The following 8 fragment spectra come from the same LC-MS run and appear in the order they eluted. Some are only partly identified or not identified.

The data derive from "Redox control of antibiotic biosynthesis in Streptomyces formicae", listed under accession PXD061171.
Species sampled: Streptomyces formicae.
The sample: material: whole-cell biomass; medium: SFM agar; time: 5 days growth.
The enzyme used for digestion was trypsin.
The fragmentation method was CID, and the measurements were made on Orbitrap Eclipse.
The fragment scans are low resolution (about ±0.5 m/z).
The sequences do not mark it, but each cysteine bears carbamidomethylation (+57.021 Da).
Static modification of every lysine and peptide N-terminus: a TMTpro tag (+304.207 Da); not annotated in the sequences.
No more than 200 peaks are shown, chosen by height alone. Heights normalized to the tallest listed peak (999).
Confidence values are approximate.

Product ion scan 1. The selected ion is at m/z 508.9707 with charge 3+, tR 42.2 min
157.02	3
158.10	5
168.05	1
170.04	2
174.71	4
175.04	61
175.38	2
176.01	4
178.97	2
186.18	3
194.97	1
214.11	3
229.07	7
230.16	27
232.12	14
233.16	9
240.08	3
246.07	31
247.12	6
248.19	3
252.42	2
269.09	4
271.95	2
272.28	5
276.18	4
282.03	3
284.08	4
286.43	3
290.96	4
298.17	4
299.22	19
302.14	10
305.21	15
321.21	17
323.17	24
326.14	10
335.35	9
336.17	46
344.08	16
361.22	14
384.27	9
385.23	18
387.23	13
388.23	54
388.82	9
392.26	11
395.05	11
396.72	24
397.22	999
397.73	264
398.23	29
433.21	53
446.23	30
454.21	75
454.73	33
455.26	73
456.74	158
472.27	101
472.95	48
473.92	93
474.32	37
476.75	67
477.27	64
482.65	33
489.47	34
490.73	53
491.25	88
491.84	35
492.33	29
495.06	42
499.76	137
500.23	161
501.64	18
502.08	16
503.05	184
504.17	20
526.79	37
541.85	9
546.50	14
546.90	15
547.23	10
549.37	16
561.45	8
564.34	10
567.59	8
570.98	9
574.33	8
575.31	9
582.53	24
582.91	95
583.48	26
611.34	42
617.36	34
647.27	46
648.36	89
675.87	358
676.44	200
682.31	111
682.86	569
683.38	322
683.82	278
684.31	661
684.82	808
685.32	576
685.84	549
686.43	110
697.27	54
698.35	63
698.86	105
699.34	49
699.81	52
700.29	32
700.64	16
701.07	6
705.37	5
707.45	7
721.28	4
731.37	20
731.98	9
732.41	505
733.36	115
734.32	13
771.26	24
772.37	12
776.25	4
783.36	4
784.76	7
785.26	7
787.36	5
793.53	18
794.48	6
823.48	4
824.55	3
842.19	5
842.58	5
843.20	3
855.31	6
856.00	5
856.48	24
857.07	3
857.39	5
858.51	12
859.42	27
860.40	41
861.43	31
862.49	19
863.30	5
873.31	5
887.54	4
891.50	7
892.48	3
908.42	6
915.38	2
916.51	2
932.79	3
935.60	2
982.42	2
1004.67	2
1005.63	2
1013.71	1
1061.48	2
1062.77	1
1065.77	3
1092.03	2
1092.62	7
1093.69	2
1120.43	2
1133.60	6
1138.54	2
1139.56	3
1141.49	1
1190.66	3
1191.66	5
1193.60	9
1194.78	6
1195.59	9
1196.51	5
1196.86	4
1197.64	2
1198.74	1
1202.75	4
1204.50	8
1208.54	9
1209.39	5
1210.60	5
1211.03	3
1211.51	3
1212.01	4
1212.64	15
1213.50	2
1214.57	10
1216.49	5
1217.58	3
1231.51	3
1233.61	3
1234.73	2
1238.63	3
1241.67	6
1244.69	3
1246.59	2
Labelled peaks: 175.04 -> y1 +R, 397.22 -> y4^2 +KGE, 454.73 -> y5^2 +D, 433.21 -> b1 +Q, 617.36 -> b3 +AL, 732.41 -> b4 +D, 582.91 -> b5^2 +K, 611.34 -> b6^2 +G, 675.87 -> b7^2 +E, 733.36 -> b4 iso1
ID: QALDKGER
Confidence: 95%
PTMs: only the fixed ones | Monoisotopic mass: 1523.8917 Da | Error: -0.9 ppm | Precursor neutral mass: 1523.890 Da

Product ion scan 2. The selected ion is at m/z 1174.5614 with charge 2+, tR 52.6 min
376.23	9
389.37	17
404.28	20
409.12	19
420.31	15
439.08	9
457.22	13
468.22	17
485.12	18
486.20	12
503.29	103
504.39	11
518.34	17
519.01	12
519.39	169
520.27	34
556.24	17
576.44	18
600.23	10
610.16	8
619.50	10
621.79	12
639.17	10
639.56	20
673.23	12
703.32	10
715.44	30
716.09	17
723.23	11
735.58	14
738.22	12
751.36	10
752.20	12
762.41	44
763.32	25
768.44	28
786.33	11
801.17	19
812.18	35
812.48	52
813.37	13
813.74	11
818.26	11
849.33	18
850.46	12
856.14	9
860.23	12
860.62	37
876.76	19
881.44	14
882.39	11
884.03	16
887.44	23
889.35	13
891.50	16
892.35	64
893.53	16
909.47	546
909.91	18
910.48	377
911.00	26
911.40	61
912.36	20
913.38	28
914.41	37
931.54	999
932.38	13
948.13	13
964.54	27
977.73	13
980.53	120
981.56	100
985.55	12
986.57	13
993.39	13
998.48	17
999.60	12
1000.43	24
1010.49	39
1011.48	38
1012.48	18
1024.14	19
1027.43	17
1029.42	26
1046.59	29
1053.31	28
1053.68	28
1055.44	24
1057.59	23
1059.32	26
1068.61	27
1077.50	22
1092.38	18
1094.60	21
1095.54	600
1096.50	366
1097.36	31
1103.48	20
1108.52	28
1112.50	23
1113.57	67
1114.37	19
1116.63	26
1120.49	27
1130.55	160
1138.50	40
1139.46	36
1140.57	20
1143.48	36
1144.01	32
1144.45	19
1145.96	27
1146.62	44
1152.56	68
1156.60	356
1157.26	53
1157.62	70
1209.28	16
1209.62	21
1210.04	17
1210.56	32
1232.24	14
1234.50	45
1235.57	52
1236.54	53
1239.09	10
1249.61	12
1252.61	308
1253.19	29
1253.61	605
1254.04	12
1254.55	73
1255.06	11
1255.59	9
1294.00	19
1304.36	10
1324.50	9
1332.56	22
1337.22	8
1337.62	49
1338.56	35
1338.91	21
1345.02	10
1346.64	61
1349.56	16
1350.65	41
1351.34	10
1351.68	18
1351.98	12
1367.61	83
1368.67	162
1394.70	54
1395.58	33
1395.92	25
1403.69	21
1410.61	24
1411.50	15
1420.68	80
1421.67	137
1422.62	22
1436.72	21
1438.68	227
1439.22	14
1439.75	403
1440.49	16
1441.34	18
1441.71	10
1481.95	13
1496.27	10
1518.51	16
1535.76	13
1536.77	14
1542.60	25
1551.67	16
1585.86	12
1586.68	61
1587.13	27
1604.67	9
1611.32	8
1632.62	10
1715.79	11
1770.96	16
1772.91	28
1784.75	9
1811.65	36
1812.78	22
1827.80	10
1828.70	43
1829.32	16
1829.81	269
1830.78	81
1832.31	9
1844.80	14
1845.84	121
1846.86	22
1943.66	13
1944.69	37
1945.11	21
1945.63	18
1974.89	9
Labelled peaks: none made
ID: unassigned
Precursor neutral mass: 2347.108 Da

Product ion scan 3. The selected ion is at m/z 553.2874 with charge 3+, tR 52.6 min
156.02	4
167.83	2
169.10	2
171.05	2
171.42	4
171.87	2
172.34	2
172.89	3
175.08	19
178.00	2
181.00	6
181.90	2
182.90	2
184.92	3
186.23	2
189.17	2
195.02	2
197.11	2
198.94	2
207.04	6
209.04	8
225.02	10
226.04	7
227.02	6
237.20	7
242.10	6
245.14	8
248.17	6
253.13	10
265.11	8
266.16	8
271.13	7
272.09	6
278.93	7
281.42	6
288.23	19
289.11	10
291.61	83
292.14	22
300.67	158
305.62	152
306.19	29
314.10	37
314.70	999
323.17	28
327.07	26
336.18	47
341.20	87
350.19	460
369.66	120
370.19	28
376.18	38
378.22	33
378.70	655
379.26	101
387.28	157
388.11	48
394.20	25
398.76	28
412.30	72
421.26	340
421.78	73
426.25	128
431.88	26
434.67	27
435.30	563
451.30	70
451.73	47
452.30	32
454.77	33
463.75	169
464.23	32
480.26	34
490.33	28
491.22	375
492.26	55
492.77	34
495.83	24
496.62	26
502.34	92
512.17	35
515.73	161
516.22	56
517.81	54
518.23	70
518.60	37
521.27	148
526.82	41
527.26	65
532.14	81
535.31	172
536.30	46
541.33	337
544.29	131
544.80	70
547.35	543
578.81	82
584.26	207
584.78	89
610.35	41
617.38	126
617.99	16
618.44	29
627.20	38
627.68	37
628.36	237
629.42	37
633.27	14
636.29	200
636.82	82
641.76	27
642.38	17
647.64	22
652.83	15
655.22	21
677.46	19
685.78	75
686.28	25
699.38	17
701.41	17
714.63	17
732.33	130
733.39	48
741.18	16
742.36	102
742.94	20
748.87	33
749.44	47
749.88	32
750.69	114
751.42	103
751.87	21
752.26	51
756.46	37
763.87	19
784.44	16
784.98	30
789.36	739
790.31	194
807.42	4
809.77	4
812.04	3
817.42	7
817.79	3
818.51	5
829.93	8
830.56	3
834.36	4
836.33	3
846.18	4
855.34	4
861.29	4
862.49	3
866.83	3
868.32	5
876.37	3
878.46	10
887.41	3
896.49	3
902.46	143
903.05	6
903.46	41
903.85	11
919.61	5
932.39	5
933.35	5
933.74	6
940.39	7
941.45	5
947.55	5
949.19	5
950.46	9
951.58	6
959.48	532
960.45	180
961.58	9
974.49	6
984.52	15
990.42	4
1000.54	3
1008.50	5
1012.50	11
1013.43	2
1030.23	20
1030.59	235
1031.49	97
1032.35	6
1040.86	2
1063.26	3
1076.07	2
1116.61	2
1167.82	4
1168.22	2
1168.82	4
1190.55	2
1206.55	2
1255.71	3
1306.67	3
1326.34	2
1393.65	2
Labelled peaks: none made
ID: no reliable match
Precursor neutral mass: 1656.840 Da

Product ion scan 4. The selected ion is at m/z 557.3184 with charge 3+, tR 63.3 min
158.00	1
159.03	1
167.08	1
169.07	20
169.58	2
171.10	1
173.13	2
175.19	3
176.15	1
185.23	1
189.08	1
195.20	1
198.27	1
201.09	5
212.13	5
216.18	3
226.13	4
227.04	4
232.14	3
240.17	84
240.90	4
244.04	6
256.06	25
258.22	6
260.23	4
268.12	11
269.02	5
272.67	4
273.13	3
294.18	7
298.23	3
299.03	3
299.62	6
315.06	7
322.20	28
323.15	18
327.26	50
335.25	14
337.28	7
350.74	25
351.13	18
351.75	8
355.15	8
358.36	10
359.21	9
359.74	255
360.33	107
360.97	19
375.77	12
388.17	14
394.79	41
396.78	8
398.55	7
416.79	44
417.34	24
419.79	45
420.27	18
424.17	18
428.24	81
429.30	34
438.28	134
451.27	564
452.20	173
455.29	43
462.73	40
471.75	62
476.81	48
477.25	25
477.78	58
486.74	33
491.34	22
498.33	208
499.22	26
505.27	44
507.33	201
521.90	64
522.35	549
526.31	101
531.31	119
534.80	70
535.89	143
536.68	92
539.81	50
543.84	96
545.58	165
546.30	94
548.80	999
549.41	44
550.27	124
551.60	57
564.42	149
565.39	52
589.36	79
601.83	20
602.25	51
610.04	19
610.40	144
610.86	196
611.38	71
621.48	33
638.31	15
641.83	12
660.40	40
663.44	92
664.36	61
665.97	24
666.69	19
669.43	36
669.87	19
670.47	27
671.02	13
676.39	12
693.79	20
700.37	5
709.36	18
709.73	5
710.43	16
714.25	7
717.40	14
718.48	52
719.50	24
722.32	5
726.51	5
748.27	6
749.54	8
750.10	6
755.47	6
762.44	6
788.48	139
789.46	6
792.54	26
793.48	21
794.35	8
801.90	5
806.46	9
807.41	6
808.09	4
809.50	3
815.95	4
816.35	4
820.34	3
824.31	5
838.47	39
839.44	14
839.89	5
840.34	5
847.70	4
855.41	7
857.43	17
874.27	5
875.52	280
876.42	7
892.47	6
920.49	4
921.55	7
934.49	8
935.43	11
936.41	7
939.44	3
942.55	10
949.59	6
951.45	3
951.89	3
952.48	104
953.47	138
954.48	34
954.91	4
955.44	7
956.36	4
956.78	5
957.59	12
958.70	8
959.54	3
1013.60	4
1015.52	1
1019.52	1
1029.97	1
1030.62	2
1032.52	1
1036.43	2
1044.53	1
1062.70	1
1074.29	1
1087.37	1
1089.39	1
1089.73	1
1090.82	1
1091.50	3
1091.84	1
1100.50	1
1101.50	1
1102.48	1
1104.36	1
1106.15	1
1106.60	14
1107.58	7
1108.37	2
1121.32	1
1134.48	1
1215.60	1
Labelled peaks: 451.27 -> y1 +K, 564.42 -> y2 +I, 621.48 -> y3 +G, 718.48 -> y4 +P, 359.74 -> y4^2, 416.79 -> y5^2 +N, 838.47 -> b5, 419.79 -> b5^2, 952.48 -> b6 +N, 476.81 -> b6^2, 546.30 -> y2-H2O, 491.34 -> b2-H2O, 610.40 -> a3 or b9^2, 452.20 -> y1 iso1, 565.39 -> y2 iso1, 719.50 -> y4 iso1, 839.44 -> b5 iso1
ID: GFEAENPGIK
Confidence: 95%
PTMs: only the fixed ones | Monoisotopic mass: 1668.9332 Da | Error: +0.1 ppm | Precursor neutral mass: 1668.933 Da

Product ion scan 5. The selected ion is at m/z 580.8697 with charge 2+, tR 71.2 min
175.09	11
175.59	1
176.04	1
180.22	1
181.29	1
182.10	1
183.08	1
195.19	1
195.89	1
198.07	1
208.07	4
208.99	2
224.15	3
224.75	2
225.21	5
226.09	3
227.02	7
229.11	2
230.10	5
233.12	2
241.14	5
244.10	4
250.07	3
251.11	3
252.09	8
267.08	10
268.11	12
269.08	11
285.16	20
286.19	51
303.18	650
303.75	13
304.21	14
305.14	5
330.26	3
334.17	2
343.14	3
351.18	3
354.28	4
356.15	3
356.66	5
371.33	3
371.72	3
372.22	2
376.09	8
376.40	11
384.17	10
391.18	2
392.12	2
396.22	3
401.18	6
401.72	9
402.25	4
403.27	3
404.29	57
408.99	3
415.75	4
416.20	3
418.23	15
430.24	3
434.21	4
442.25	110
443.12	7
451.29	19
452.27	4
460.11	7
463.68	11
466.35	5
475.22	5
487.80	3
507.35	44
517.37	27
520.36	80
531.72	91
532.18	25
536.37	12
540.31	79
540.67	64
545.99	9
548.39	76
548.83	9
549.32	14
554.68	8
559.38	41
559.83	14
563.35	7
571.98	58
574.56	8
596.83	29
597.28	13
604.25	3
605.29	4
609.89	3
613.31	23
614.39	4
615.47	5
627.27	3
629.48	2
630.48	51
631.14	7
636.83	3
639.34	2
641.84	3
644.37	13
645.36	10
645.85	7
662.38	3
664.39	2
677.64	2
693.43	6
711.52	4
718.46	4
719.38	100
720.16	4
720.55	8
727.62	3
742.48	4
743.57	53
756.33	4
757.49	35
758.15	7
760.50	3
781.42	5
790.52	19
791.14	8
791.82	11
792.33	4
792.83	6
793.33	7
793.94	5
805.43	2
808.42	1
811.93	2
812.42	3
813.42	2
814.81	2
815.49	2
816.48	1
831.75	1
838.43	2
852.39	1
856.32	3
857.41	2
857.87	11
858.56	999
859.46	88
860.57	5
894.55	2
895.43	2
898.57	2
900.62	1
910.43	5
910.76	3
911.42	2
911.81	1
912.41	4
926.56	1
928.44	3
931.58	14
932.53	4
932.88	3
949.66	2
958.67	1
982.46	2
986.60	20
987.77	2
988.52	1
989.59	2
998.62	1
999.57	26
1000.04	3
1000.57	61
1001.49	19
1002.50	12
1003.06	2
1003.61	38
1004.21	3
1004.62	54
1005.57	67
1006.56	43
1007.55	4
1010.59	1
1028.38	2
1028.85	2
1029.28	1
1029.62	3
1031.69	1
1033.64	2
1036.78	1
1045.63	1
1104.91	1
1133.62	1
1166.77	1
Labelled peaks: 303.18 -> y2 +QR, 757.49 -> y6, 404.29 -> b1 +V, 517.37 -> b2 +L, 630.48 -> b3 +L, 743.57 -> b4 +I, 858.56 -> b5 +D, 986.60 -> b6 +Q, 286.19 -> y2-NH3, 571.98 -> p-H2O^2, 859.46 -> b5 iso1, 987.77 -> b6 iso1
ID: VLLIDQR
Confidence: 75%
Runners-up: VLLLDQR, probability 15%
The sequence fits with Ile and with Leu.
Precursor neutral mass: 1159.725 Da

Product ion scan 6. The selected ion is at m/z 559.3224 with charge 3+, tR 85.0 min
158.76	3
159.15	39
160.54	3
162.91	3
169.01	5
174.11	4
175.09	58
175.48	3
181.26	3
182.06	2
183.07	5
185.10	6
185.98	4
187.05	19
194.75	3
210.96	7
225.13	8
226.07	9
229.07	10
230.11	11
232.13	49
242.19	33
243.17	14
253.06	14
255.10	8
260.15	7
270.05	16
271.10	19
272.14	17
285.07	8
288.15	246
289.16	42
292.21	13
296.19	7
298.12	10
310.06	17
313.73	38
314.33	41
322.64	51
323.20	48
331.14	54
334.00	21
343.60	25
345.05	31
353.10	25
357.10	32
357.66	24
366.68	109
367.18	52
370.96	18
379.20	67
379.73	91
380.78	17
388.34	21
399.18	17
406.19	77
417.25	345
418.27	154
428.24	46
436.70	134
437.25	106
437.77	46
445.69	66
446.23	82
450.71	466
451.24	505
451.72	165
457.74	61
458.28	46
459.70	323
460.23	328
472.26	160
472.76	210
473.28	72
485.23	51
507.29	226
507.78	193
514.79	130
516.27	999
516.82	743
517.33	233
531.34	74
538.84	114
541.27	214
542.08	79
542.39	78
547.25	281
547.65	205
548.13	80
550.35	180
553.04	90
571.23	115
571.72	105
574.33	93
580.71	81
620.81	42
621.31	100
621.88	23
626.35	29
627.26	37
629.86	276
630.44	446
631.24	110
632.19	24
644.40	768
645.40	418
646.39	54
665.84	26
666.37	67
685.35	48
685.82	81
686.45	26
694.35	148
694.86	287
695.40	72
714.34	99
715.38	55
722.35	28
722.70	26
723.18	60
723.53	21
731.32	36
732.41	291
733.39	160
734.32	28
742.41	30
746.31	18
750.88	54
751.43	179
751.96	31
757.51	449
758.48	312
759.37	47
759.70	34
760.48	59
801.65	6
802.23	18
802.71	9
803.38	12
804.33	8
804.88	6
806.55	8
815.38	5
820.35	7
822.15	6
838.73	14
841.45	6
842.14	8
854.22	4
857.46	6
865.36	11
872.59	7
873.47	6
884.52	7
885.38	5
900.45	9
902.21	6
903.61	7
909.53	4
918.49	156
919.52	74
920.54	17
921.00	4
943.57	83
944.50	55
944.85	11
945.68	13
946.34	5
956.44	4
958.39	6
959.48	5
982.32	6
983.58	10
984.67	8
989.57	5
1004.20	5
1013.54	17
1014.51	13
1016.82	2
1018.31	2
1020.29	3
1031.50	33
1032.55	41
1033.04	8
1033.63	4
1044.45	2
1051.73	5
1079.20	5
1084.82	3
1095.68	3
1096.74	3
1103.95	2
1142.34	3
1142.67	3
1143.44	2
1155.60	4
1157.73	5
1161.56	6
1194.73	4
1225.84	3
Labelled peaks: 175.09 -> y1 +R, 288.15 -> y2 +L, 417.25 -> y3 +E, 516.27 -> y4 +V, 644.40 -> y5 +Q, 322.64 -> y5^2, 757.51 -> y6 +L, 379.20 -> y6^2, 943.57 -> y7 +W, 472.76 -> y7^2, 406.19 -> b1 +T, 574.33 -> b3 +PA, 732.41 -> b5 +GT, 366.68 -> b5^2, 918.49 -> b6 +W, 460.23 -> b6^2, 1031.50 -> b7 +L, 580.71 -> b8^2 +Q, 629.86 -> b9^2 +V, 694.86 -> b10^2 +E, 750.88 -> b11^2 +L, 714.34 -> b5-H2O, 450.71 -> b6-H2O^2, 507.29 -> b7-H2O^2, 553.04 -> p-H2O^3, 159.15 -> Imm-W, 645.40 -> y5 iso1, 715.38 -> b5-H2O iso1, 733.39 -> b5 iso1, 919.52 -> b6 iso1, 944.50 -> y7 iso1
ID: TPAGTWLQVELR as its M+1 isotope
Confidence: 90%
PTMs: only the fixed ones | Monoisotopic mass: 1673.9425 Da | Precursor neutral mass: 1674.945 Da (M+1 peak)

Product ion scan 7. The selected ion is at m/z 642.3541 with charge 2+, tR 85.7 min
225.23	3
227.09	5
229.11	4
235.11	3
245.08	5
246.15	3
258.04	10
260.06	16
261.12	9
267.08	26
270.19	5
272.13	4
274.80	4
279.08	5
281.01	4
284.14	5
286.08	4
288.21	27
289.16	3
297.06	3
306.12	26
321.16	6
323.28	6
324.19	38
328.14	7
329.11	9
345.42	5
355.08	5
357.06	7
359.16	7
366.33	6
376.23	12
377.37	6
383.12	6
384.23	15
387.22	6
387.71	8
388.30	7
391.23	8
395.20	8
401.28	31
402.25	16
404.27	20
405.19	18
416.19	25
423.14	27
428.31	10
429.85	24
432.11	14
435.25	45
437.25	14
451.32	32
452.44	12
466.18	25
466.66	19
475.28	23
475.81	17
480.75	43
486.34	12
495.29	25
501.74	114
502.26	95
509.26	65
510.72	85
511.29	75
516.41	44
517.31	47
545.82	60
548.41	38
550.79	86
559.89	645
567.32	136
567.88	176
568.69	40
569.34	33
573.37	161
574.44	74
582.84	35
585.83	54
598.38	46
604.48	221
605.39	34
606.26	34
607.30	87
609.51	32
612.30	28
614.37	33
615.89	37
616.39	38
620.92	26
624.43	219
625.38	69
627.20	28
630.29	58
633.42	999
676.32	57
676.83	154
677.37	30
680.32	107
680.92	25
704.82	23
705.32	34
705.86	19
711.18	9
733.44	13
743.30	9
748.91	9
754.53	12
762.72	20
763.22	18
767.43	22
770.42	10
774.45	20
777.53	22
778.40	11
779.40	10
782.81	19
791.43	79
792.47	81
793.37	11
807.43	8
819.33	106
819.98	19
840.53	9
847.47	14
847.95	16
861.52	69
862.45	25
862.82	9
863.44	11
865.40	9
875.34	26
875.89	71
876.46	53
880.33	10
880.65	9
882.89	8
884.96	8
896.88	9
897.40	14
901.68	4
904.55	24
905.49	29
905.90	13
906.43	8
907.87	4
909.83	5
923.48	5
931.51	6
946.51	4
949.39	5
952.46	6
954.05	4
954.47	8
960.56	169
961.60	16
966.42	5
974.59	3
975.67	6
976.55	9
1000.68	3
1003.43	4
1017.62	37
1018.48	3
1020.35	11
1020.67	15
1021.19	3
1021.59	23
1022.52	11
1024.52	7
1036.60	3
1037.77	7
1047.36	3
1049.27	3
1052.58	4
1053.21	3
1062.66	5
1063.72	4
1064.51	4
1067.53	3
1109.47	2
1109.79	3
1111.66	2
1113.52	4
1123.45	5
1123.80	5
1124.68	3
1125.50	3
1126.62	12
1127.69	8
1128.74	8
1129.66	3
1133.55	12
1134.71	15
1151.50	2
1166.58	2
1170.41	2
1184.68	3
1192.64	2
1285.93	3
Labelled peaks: none made
ID: unidentified
Precursor neutral mass: 1282.694 Da

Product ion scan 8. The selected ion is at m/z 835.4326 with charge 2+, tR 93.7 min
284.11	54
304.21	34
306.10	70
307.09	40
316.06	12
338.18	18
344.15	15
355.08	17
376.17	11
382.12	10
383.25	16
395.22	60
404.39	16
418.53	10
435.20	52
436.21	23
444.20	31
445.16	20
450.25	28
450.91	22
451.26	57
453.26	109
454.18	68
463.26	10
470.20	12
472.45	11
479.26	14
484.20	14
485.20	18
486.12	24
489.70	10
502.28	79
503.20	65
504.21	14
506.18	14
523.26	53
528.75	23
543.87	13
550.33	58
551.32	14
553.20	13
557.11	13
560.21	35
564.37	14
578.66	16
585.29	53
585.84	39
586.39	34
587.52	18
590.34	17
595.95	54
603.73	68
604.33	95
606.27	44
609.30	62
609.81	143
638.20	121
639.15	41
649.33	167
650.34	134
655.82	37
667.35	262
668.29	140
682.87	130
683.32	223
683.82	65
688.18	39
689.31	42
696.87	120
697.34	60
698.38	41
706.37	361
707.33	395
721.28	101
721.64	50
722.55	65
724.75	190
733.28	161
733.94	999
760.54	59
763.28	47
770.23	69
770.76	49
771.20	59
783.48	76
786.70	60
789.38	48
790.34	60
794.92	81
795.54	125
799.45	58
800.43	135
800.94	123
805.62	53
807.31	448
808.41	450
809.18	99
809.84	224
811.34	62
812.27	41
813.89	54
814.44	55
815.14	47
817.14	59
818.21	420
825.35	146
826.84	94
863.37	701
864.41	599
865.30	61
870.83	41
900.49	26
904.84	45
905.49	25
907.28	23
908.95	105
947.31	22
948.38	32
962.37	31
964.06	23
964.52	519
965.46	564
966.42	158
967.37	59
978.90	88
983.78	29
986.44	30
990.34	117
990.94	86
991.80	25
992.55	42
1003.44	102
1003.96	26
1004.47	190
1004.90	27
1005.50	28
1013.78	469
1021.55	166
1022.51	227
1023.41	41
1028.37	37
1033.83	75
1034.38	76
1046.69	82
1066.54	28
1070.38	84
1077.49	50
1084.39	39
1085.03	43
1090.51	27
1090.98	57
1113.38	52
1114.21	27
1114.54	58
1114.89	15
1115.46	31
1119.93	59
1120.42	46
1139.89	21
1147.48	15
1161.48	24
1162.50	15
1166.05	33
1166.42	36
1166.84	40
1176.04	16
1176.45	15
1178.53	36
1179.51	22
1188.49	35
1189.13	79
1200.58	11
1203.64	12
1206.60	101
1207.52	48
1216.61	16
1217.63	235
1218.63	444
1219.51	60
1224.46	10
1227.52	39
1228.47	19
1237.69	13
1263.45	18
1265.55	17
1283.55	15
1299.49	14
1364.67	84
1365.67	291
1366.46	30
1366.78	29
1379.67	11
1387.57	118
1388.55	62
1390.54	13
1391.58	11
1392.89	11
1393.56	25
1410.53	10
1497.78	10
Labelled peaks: none made
ID: unidentified
Precursor neutral mass: 1668.851 Da